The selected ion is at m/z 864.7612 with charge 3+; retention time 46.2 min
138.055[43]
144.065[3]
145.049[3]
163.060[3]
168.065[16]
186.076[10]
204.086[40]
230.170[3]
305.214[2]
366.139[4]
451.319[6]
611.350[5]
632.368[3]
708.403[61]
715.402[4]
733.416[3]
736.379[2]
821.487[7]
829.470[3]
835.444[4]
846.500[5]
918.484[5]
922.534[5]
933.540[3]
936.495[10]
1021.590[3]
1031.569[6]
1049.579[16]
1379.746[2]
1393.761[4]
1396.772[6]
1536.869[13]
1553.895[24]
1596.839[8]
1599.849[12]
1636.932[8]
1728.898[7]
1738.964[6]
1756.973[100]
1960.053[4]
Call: [TMTpro]-GGN[Glycan:HexNAc2Hex3Fuc1]VTLPC[Carbamidomethyl]K[TMTpro]
Estimated confidence: fairly confident, 90%
Alternatives: nothing close
Mods: a TMTpro tag on the N-terminus, an N-glycan of composition HexNAc2Hex3Fuc1 on N3, carbamidomethylation on C8 and a TMTpro tag on K9
Molecular formula: C95[13C]14H184N16[15N]4O48S
Precursor mass error: -1.0 ppm
Bonds covered: 5 of 8
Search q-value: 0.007
Order not fixed by the main ion series: G1-V4
Matched peaks:
1756.973 Y1+
708.403 y3+
138.055 ox HexNAc fragment
204.086 ox HexNAc
1553.895 Y0+
168.065 ox HexNAc-2H2O
186.076 ox HexNAc-H2O
821.487 y4+
451.319 y1+
922.534 y5+
611.350 y2+
846.500 b6+
1960.053 Y2+
715.402 b5-H2O+
366.139 ox HexHexNAc
632.368 b4+
144.065 ox HexNAc fragment
733.416 b5+
829.470 b6-NH3+
305.214 whole tag

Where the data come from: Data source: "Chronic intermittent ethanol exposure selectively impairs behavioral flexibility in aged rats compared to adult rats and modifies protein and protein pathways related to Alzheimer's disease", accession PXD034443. Source species: Rattus norvegicus. Experimental condition: material: hippocampus; time: aged (70 weeks old at start); tmt mix: ethanol gavage and water gavage rats; fraction: 17. The protease here was trypsin. MS instrument: Q Exactive HF.